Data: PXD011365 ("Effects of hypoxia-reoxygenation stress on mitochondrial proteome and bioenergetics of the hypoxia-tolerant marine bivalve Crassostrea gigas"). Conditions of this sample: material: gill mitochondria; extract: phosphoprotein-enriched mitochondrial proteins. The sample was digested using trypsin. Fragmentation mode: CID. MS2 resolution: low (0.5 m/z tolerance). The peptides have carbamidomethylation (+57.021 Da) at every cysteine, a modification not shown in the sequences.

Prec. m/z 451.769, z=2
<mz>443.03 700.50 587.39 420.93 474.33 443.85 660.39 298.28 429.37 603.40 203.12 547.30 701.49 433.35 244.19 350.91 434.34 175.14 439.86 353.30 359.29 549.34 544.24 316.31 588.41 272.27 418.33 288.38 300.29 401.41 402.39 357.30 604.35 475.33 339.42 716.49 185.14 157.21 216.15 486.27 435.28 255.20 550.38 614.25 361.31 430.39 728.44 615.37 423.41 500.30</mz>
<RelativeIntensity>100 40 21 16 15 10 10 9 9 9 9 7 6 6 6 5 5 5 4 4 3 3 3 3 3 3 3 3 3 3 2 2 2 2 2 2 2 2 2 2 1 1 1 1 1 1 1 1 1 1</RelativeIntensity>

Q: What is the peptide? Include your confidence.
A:
* TTLLDALR (99%)

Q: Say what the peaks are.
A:
- 359.29: y_3
- 474.33: y_4
- 587.39: y_5
- 700.50: y_6
- 350.91: y_6 2+
- 203.12: b_2
- 316.31: b_3
- 429.37: b_4
- 544.24: b_5
- 298.28: b_3-H2O
- 443.03: precursor-H2O 2+
- 430.39: b_4 iso1
- 475.33: y_4 iso1
- 588.41: y_5 iso1
- 701.49: y_6 iso1

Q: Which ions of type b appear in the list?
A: b2, b3, b4 and b5.

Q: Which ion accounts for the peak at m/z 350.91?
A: The signal at m/z 350.91 is annotated y_6 2+: the last 6 residues (LLDALR), charge 2+.

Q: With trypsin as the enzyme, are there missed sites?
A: Zero.